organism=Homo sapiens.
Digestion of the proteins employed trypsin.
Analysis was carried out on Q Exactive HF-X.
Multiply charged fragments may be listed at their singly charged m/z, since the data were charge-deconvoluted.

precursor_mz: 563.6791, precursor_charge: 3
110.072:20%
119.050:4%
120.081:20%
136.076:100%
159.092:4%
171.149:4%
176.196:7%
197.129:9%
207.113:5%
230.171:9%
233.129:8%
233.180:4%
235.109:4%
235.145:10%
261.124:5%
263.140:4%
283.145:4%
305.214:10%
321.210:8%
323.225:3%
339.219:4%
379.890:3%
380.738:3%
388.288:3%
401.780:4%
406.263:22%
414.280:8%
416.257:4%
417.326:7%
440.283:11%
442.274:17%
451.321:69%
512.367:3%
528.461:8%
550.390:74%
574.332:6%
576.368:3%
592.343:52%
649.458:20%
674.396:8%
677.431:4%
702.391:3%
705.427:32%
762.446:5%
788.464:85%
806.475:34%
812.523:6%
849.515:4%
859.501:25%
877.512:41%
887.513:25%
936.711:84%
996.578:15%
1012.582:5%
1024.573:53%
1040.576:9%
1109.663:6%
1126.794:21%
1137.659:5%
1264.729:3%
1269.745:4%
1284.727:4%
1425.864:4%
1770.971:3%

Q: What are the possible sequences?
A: (tmtpro)-TWLTAYVVK(tmtpro) (0.99)

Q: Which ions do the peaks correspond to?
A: 136.076 -> imm. Y, 159.092 -> imm. W, 207.113 -> int(AY-CO), 235.109 -> int(AY), 235.145 -> int(YV-CO), 263.140 -> int(YV), 305.214 -> whole tag, 406.263 -> b1, 451.321 -> y1, 550.390 -> y2, 574.332 -> b2-H2O, 592.343 -> b2, 649.458 -> y3, 677.431 -> a3, 705.427 -> b3, 788.464 -> b4-H2O, 806.475 -> b4, 812.523 -> y4, 849.515 -> a5, 859.501 -> b5-H2O, 877.512 -> b5, 1012.582 -> a6, 1040.576 -> b6